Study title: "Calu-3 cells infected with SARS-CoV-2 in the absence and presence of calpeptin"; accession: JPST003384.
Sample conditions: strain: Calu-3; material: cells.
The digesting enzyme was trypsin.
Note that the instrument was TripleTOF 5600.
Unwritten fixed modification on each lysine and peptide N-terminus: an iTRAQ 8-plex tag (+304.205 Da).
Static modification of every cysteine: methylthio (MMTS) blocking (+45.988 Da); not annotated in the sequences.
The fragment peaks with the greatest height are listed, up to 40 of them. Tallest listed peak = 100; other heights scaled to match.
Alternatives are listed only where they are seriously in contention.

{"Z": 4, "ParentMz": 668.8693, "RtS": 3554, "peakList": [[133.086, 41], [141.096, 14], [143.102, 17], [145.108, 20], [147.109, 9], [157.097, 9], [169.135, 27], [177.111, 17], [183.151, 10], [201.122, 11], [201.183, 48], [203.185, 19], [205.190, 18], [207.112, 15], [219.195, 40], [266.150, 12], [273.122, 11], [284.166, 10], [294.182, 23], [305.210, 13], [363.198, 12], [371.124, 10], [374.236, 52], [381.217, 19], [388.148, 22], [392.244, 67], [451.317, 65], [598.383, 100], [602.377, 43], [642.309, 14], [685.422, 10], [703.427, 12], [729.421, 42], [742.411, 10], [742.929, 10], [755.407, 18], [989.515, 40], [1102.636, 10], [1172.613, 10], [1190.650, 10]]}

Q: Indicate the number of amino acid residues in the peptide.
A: The peptide has 19 residues.

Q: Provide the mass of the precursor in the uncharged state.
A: First m/z − 1.00728, then × 4: 2671.448 Da.

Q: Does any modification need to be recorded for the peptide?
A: No, nothing to report.

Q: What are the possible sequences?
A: {"SPITGNDLSPPVSFNLMFK": "confident, 99%"}

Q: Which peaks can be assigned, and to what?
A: 201.122 is internal LS, 294.182 is internal PPV, 305.210 is intact tag, 392.244 is b1+, 451.317 is y1+, 598.383 is y2+, 602.377 is b3+, 685.422 is b4-H2O+, 703.427 is b4+, 729.421 is y3+, 742.411 is y10++, 989.515 is b7+, 1172.613 is b9-NH3+, 1190.650 is y7+

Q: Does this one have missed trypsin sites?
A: Missed sites: 0.